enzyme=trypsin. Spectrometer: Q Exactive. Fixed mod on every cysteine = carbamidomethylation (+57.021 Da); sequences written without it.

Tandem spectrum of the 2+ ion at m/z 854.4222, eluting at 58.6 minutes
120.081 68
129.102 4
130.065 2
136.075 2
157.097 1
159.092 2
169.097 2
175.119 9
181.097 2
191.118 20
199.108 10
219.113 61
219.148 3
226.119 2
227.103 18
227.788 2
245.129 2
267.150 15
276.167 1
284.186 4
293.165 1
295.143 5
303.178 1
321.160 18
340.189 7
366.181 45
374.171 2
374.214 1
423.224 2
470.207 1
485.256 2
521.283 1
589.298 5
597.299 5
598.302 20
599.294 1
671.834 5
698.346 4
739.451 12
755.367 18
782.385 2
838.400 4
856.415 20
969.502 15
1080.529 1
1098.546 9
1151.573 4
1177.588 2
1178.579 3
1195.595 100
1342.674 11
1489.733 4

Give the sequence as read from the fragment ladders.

The uncharged mass of the precursor at m/z 854.4222 (2+) is 1706.830 Da.

y ladder, read from the C-terminal end, beginning with water plus a proton (19.018):
y1 175.119: +156.101 = R
y2 276.167: +101.048 = T
y? 597.299: +321.132 = an unassigned stretch
y? 698.346: +101.047 = T
y? 755.367: +57.021 = G
y? 856.415: +101.048 = T
y? 969.502: +113.087 = L/I
y? 1098.546: +129.044 = E
y? 1195.595: +97.049 = P
y? 1342.674: +147.079 = F
y? 1489.733: +147.059 = F
Last y -> MH+ (whole peptide): 218.10 = a gap, perhaps A + F

Stepping through the b ions from the N-terminus, beginning from a proton (1.007):
b2 219.113: +218.106 = a gap, perhaps A + F
b3 366.181: +147.068 = F

The steps fix <gap 218.106>FFPELTGT<gap 321.132>TR, where a mass stands for residues that they leave open. Read L as L or I.

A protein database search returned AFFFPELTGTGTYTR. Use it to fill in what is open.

218.106: AF, 218.106 by calculation
321.132: GTY, 321.132 by calculation
Total: 1706.830 Da calculated, 1706.830 Da from the precursor.

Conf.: 99%
Matched peaks: y1+ 175.119 | y2+ 276.167 | y5+ 597.299 | y6+ 698.346 | y7+ 755.367 | y8+ 856.415 | y9+ 969.502 | y9++ 485.256 | y10+ 1098.546 | y11+ 1195.595 | y11++ 598.302 | y12+ 1342.674 | y12++ 671.834 | y13+ 1489.733 | b2+ 219.113 | b3+ 366.181 | y8-H2O+ 838.400 | y10-H2O+ 1080.529 | y11-H2O+ 1177.588 | y11-NH3+ 1178.579 | y11-H2O++ 589.298 | a2+ 191.118 | int(PE-CO) 199.108 | int(PE) 227.103 | int(FP) 245.129 | int(FF-CO) 267.150 | int(FF) 295.143 | int(PEL) 340.189 | int(FPE) 374.171 | imm F 120.081 | imm Y 136.075